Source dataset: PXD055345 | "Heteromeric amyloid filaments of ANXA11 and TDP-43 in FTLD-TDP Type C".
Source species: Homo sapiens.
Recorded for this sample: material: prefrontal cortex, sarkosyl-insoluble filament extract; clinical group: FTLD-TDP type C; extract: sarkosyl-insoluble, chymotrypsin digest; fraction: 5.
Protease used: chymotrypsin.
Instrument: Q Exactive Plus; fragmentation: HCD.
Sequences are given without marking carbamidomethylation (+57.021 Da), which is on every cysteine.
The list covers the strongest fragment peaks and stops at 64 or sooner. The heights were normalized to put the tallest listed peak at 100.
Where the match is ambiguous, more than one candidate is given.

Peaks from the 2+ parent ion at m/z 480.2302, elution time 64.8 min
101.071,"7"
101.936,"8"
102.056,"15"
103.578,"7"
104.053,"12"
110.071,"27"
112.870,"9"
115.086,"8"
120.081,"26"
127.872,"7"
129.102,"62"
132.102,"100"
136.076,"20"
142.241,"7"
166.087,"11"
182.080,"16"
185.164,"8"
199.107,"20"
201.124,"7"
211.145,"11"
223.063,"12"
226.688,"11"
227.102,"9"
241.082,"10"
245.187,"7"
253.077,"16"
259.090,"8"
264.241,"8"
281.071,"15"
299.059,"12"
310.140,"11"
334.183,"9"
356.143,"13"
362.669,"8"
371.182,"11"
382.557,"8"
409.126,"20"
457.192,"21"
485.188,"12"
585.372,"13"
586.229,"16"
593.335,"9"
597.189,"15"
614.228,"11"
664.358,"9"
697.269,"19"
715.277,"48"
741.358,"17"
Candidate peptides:
1) TPEEEEIL, probability 0.99
Modified residues: none
Calculated mass: 958.4495 Da
Matched intensity: 38%
Protein match: Small ribosomal subunit protein eS8 (RPS8, P62241)
Protein positions: 130-137
Organism: Homo sapiens
Observed mass: 958.446 Da
What each peak is: y1 = 132.102, y2 = 245.187, b2 = 199.107, b4 = 457.192, b5 = 586.229, b6 = 715.277, b3-18 = 310.140, b6-18 = 697.269, int(PEE) = 356.143, int(PEEE) = 485.188, int(PEEEE) = 614.228, imm. E = 102.056